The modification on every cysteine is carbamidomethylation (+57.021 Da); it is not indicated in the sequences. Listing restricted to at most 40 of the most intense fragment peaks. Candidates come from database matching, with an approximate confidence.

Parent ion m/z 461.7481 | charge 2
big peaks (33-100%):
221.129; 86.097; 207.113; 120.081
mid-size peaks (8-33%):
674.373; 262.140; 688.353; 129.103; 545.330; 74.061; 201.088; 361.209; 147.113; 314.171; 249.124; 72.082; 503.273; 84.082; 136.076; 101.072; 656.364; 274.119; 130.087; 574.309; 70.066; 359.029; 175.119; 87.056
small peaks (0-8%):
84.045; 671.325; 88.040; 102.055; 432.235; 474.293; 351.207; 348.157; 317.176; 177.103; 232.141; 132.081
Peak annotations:
  221.129 a2
  86.097 immonium L/I
  120.081 immonium F
  674.373 y6
  262.140 y2
  129.103 y1-18
  545.330 y5
  74.061 a1
  201.088 int EA
  361.209 y3
  147.113 y1
  314.171 int EAL
  249.124 b2
  72.082 immonium V
  84.082 immonium K-17
  656.364 y6-18
  130.087 y1-17
  84.045 immonium E-18
  88.040 immonium D
  102.055 immonium E
  474.293 y4
  348.157 int FEA
Ranking:
- TFEALVDK 99%
PTMs: none | Formula: C42H67N9O14 | Calculated mass: 921.4807 Da | Share of listed intensity explained: 70% | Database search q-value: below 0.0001 | Neutral mass: 921.482 Da | Order not fixed by the main ion series: T1-F2

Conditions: The sample: organism: Treponema phagedenis; material: cell pellet. Peptides were generated by digestion with trypsin. For these measurements the instrument was Q Exactive.